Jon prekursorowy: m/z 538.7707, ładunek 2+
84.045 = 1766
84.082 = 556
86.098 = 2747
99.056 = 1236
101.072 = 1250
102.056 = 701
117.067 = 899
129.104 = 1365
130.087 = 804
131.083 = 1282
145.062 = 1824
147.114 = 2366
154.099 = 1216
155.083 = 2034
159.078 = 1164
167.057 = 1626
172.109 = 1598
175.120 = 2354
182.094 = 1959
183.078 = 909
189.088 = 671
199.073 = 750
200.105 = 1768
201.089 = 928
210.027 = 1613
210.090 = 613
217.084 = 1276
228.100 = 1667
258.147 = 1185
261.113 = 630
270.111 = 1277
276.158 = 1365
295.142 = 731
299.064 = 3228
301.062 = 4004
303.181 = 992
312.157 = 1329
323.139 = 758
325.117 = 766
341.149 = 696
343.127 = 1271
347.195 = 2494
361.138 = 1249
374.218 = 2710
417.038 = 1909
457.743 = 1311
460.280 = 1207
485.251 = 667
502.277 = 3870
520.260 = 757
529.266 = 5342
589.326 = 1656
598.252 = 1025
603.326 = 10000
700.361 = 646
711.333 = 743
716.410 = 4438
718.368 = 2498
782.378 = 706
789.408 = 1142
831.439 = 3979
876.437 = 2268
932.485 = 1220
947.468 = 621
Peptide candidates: {"GSTDLTQAQR": 0.99}
Modifications: none
Theoretical neutral mass: 1075.5258 Da
Matched intensity: 40%
Cleavages seen: 8 of 9
Precursor neutral mass: 1075.527 Da
Peaks accounted for:
- 84.045: imm. Q-NH3
- 86.098: imm. L/I
- 101.072: imm. Q
- 117.067: a2
- 145.062: b2
- 175.120: y1
- 228.100: b3-H2O
- 303.181: y2
- 343.127: b4-H2O
- 361.138: b4
- 374.218: y3
- 457.743: y8-H2O 2+
- 485.251: y4-NH3
- 502.277: y4
- 603.326: y5
- 716.410: y6
- 831.439: y7
- 932.485: y8
Looks chimeric with: QASAEEIAEK, 2+, precursor 538.27. Ions: y1 147.114, b2 200.105, y2 276.158, y3 347.195, y4 460.280, y5 589.326, y6 718.368, y7 789.408, y8 876.437

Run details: Proteolysis: trypsin. The mass spectrometer used for acquisition was Q Exactive.